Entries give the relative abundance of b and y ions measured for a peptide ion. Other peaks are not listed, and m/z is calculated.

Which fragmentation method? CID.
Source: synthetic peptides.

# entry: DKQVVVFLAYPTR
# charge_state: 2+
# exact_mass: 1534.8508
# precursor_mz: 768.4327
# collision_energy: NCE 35
# m/z,norm. int. (%),Annotation
536.283,100.0,y4
966.541,90.4,y8
1065.609,89.1,y9
1000.583,82.9,b9
867.472,78.8,y7
1164.678,58.9,y10
607.320,57.5,y5
669.393,41.2,b6
1163.646,40.6,b10
720.404,37.5,y6
929.545,36.6,b8
570.325,36.1,b5
373.219,34.4,y3
1292.736,27.1,y11
710.919,24.4,y12++
471.256,21.8,b4
816.461,18.2,b7
372.188,9.0,b3
244.129,6.1,b2
1361.746,3.1,b12
646.872,3.1,y11++
465.276,2.7,b8++
582.842,0.7,y10++
630.853,0.3,b11++
276.167,0.3,y2
//

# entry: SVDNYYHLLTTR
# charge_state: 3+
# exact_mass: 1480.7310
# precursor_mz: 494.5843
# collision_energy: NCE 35
# m/z,norm. int. (%),Annotation
590.809,100.0,y9++
452.256,69.9,y7++
187.108,44.5,b2
377.214,25.8,y3
533.788,25.3,y8++
370.724,18.6,y6++
302.135,14.4,b3
302.195,14.4,y5++
697.857,14.2,y11++
579.241,10.6,b5
603.382,10.4,y5
603.793,10.4,b10++
553.269,7.9,b9++
416.178,6.3,b4
440.185,6.1,b7++
740.441,5.8,y6
903.505,3.5,y7
490.298,2.8,y4
276.167,2.6,y2
742.304,2.5,b6
879.363,2.2,b7
654.317,2.1,b11++
992.447,1.9,b8
175.119,1.1,y1
1066.568,0.8,y8
189.111,0.7,y3++
1206.579,0.1,b10
//

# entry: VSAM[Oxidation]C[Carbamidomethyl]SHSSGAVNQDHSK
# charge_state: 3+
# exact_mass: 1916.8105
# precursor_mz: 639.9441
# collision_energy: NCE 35
# m/z,norm. int. (%),Annotation
866.362,100.0,y16++
909.878,79.0,y17++
633.795,70.0,y12++
728.332,56.2,y6
830.844,41.7,y15++
757.326,33.2,y14++
827.401,25.7,y7
546.216,24.5,b11++
614.289,21.2,y5
565.211,19.4,b5
565.265,19.4,y11++
677.311,16.8,y13++
371.204,14.1,y3
842.844,12.3,b16++
1091.424,12.3,b11
414.204,11.9,y7++
789.302,10.8,b7
595.750,9.8,b12++
955.459,9.6,y9
486.231,9.1,y4
774.314,8.1,b15++
510.697,7.3,b10++
1190.493,6.7,b12
364.670,6.2,y6++
898.438,6.2,y8
521.749,5.5,y10++
886.360,5.1,b17++
405.180,5.0,b4
652.243,4.3,b6
652.772,4.3,b13++
478.233,3.8,y9++
876.334,3.6,b8
258.145,3.4,b3
395.155,2.9,b7++
234.145,2.9,y2
1042.491,2.9,y10
438.671,2.7,b8++
449.723,2.5,y8++
187.108,1.9,b2
1129.523,1.7,y11
963.366,1.6,b9
1353.614,1.4,y13
1020.387,1.3,b10
307.648,1.1,y5++
186.106,1.1,y3++
482.187,0.5,b9++
//

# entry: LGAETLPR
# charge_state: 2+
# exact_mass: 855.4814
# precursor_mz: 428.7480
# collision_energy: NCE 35
# m/z,norm. int. (%),Annotation
486.303,100.0,y4
615.346,53.0,y5
272.172,51.4,y2
686.383,50.2,y6
743.405,49.5,y7
385.256,40.1,y3
371.193,32.0,b4
171.113,28.1,b2
343.695,21.9,y6++
242.150,19.0,b3
585.324,15.9,b6
372.206,11.1,y7++
472.240,10.9,b5
308.177,7.0,y5++
175.119,3.6,y1
682.377,1.5,b7
//